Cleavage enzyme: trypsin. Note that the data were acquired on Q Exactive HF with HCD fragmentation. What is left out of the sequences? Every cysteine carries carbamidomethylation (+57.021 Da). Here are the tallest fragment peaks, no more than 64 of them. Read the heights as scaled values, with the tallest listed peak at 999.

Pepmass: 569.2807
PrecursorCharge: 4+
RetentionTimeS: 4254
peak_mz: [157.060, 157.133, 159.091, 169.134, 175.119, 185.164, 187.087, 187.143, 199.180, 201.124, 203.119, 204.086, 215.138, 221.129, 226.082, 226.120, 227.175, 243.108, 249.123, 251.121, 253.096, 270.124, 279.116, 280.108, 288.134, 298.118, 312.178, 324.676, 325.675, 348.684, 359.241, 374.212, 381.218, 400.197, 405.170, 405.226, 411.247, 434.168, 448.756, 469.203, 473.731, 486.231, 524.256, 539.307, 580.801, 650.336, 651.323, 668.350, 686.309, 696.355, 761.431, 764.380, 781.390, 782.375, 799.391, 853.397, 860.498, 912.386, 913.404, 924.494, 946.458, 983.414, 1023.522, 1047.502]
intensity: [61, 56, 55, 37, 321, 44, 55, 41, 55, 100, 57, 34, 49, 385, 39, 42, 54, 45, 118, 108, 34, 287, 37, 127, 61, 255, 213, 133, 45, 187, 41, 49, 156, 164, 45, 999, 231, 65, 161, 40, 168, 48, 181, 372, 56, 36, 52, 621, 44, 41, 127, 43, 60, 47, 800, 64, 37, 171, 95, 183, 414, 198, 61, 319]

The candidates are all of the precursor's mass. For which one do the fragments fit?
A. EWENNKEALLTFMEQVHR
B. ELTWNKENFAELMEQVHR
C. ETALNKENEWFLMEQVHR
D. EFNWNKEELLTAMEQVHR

Best fit: A

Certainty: very high
Ions assigned: y1 +R at 175.119 | y2 +H at 312.178 | y3 +V at 411.247 | y4 +Q at 539.307 | y5 +E at 668.350 | y6 +M at 799.391 | y6^2 at 400.197 | y7 +F at 946.458 | y7^2 at 473.731 | y8 +T at 1047.502 | y8^2 at 524.256 | y9^2 +L at 580.801 | y5-H2O at 650.336 | y5-NH3 at 651.323 | y5-H2O^2 at 325.675 | b2-H2O at 298.118 | b7-H2O at 912.386 | b8-H2O at 983.414 | a2 at 288.134 | LT-CO internal at 187.143 | LL-CO internal at 199.180 | LT internal at 215.138 | TF-CO internal at 221.129 | LL internal at 227.175 | TF internal at 249.123 | FM-CO internal at 251.121 | FM internal at 279.116 | ENNK internal at 486.231 | immonium W at 159.091